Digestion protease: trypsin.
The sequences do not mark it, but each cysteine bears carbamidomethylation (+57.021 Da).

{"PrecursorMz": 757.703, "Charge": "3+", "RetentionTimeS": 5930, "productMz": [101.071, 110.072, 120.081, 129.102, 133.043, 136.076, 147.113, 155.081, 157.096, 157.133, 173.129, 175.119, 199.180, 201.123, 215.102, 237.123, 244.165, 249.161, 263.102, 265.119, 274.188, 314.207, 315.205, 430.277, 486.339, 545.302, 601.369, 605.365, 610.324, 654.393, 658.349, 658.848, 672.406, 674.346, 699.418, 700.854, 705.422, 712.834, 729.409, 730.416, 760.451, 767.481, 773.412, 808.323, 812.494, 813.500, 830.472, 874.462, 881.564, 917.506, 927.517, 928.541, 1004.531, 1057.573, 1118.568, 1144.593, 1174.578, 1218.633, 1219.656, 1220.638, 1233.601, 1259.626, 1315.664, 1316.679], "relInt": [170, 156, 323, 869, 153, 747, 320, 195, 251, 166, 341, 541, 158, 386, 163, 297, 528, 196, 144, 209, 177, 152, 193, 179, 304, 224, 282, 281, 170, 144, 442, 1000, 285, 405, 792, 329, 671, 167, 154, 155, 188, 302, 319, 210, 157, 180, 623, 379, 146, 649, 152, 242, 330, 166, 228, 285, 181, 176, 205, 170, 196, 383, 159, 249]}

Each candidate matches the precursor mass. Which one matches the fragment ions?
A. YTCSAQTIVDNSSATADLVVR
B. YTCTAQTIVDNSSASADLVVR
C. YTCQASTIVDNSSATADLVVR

Candidate B: YTCTAQTIVDNSSASADLVVR. Matching b and y ions: 6 for A, 11 for B and 6 for C.

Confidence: 99%
Explained peaks: imm(Q) = 101.071, imm(C(cam)) = 133.043, imm(Y) = 136.076, y1 = 175.119, a2 = 237.123, b2 = 265.119, y2 = 274.188, TIV internal = 314.207, y4 = 486.339, y5 = 601.369, y6-18 = 654.393, y6 = 672.406, b7-18 = 808.323, y8 = 830.472, y9 = 917.506, y10 = 1004.531, y11 = 1118.568, y12 = 1233.601, y13-17 = 1315.664